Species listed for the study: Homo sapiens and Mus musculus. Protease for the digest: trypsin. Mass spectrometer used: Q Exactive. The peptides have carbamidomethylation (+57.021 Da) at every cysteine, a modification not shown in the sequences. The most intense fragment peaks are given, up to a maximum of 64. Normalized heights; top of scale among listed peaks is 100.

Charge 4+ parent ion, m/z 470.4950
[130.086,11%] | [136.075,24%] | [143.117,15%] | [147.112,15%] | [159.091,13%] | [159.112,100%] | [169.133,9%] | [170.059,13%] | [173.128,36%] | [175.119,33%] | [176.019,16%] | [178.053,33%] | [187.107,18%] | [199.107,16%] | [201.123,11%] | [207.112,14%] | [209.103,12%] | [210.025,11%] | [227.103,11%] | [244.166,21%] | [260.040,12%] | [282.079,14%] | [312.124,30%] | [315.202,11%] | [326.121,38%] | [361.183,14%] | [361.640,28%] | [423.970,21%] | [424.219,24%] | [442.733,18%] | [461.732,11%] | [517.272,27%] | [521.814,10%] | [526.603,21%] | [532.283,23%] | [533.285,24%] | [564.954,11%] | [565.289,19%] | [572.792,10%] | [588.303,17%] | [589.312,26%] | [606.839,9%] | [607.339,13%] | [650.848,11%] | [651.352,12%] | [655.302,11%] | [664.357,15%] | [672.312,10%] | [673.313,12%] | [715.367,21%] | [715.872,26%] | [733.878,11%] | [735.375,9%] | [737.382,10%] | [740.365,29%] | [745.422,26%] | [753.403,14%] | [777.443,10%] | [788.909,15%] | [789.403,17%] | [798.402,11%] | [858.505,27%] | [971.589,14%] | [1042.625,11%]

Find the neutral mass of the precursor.
1877.951 Da, which is the difference m/z − 1.00728 multiplied by 4.

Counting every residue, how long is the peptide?
The peptide has 17 residues.

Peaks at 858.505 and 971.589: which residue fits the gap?
Subtraction gives 113.084, which matches the residue mass of leucine or isoleucine (L/I) (113.084).

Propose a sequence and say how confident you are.
SVPEDDGHALLAERIEK
Conf.: almost certain, 99%
Next best: none

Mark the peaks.
130.086 is y1-17; 147.112 is y1; 159.112 is a2; 187.107 is b2; 423.970 is y15^4; 424.219 is y15^4+i; 521.814 is y9^2; 564.954 is y15^3; 565.289 is y15^3+i; 733.878 is y13^2; 745.422 is y6; 789.403 is y14-18^2; 798.402 is y14^2; 858.505 is y7; 971.589 is y8; 1042.625 is y9